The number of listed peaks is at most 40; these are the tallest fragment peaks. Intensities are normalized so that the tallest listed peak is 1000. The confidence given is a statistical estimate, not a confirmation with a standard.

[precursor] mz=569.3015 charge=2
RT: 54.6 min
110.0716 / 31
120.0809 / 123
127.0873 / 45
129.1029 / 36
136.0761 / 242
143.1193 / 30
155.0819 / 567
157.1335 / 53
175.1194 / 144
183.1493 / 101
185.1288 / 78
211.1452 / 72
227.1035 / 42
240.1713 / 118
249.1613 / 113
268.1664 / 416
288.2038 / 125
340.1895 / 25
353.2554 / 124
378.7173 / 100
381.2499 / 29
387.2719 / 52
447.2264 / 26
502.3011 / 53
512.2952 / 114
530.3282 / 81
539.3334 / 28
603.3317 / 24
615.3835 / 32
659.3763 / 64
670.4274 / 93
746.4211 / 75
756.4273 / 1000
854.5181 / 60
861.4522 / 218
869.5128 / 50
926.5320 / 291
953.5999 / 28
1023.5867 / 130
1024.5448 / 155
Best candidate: IYDMIDVLR (medium); or LYDMIDVLR (very low)
I/L variants: identical fragment masses.
What each peak is for the leading candidate: 136.0761 = Imm-Y, 175.1194 = y1, 249.1613 = a2, 288.2038 = y2, 387.2719 = y3, 502.3011 = y4, 615.3835 = y5, 746.4211 = y6, 861.4522 = y7

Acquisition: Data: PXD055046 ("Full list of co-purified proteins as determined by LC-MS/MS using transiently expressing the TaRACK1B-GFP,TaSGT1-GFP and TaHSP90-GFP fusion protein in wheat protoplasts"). The sample under study is from Triticum aestivum. Proteolytic enzyme: trypsin. Fragmentation method: HCD.